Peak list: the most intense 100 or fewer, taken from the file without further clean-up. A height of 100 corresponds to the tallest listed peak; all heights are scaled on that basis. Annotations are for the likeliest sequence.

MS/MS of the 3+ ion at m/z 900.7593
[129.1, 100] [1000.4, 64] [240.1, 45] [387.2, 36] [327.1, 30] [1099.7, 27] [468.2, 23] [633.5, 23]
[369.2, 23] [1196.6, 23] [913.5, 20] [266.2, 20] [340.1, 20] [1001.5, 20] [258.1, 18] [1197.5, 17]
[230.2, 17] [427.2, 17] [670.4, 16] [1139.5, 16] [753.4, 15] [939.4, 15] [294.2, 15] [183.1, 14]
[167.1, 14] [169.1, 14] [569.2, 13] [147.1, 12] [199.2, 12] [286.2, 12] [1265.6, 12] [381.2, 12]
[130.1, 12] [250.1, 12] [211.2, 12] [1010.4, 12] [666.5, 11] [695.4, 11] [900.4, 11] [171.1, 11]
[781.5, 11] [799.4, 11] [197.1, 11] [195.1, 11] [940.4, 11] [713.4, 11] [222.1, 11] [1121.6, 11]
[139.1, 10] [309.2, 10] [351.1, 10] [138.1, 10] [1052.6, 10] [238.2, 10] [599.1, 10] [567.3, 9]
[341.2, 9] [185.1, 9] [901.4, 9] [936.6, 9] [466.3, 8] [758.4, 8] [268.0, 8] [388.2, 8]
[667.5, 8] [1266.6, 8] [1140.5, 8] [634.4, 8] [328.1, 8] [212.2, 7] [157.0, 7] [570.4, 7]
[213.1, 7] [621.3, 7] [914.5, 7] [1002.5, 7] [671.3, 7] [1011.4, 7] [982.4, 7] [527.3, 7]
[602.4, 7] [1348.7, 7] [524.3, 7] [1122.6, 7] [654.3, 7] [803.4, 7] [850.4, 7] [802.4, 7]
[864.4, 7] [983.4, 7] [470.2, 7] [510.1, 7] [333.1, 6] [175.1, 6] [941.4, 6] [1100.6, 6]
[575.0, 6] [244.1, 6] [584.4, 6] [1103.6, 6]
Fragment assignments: 129.1 y1-H2O | 147.1 y1 | 230.2 a2 | 240.1 b2-H2O | 258.1 b2 | 294.2 y2 | 369.2 b3-H2O | 381.2 y3 | 387.2 b3 | 388.2 b3 iso1 | 466.3 b4-H2O | 468.2 y4 | 567.3 b5-H2O | 569.2 y5 | 633.5 y12-H3PO4++ | 670.4 y6 | 671.3 y6 iso1 | 695.4 b6-H2O | 713.4 b6 | 781.5 y14++ | 799.4 y7 | 913.5 y8 | 914.5 y8 iso1 | 982.4 y9-H2O | 1000.4 y9 | 1001.5 y9 iso1 | 1052.6 b9 | 1121.6 b10-H2O | 1139.5 b10 | 1140.5 b10 iso1 | 1196.6 y11 | 1197.5 y11 iso1 | 1265.6 y12-H3PO4 | 1266.6 y12-H3PO4 iso1
Sequence: EKEPTKPLESPTS[Phospho]PVSNETTSSFK
Posterior probability: 90%
Could also be: EKEPTKPLESPT[Phospho]SPVSNETTSSFK - 5%
Too few site-determining ions to place the modification firmly.
PTMs: phosphorylation on S13 | Chemical formula: C113H183N28O46P | Precursor mass error: -0.7 ppm | Matched intensity: 50% | Backbone bonds with an ion: 15 of 23 | Protein: A-kinase anchor protein 12 (Akap12, Q9WTQ5) | Measured neutral mass: 2699.256 Da | Order taken from the database: E1-K2, P4-K6, P7-E9, P11-S13, P14-V15

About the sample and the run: Organism(s): Mus musculus. The mass spectrometer used for acquisition was Orbitrap Fusion Lumos. MS2 resolution: low (0.5 m/z tolerance).